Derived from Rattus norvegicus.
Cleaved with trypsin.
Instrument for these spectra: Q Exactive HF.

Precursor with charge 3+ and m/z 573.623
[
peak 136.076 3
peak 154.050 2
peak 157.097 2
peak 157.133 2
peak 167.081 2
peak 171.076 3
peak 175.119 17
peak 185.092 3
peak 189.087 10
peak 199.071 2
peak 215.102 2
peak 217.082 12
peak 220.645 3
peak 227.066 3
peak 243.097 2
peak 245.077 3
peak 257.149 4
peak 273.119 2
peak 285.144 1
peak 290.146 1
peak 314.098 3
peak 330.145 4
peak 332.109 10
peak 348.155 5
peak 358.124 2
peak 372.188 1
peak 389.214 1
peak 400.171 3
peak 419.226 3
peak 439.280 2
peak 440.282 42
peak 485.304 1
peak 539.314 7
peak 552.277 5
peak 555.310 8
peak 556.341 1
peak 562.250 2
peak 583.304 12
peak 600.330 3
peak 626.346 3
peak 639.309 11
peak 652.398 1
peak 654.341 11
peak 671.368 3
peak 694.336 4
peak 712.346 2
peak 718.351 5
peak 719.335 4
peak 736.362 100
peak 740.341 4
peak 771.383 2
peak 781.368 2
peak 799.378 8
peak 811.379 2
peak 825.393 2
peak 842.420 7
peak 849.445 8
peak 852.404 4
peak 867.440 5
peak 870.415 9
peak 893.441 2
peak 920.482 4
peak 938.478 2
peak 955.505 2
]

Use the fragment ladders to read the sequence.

The precursor's neutral mass is 1717.847 Da, given m/z 573.623 and charge 3+.

y ions, from the C-terminus, starting at water plus a proton (19.018):
y1 175.119: +156.101 = R
y2 290.146: +115.027 = D
y3 389.214: +99.068 = V
y4 552.277: +163.063 = Y
y5 639.309: +87.032 = S
y6 736.362: +97.053 = P
y7 849.445: +113.083 = L/I
y8 920.482: +71.037 = A
Last y -> MH+ (whole peptide): 798.37 = a gap, left open

Starting from a proton (1.007), the b series reads from the N-terminus:
b(n) 799.378: +798.371 = a gap, left open
b(n) 870.415: +71.037 = A

Result: <798.371>ALPSYVDR, incomplete where a mass is shown. L = Leu or Ile.

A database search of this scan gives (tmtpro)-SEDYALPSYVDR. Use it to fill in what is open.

(tmtpro)-SEDY accounts for the 798.371 gap (calc. 798.372).
Total: 1717.848 Da calculated, 1717.847 Da from the precursor.

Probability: 99%
Fragment ions: 175.12 is y1; 290.15 is y2; 389.21 is y3; 552.28 is y4; 639.31 is y5; 736.36 is y6; 849.45 is y7; 920.48 is y8; 799.38 is b4; 870.42 is b5; 273.12 is y2-17; 372.19 is y3-17; 718.35 is y6-18; 719.34 is y6-17; 781.37 is b4-18; 852.40 is b5-18; 771.38 is a4; 842.42 is a5; 157.10 is int PS-28; 167.08 is int PS-18; 185.09 is int PS; 215.10 is int VD; 217.08 is int ED-28; 227.07 is int ED-18; 245.08 is int ED; 330.15 is int PSY-18; 348.16 is int PSY; 562.25 is int PSYVD; 136.08 is Y immonium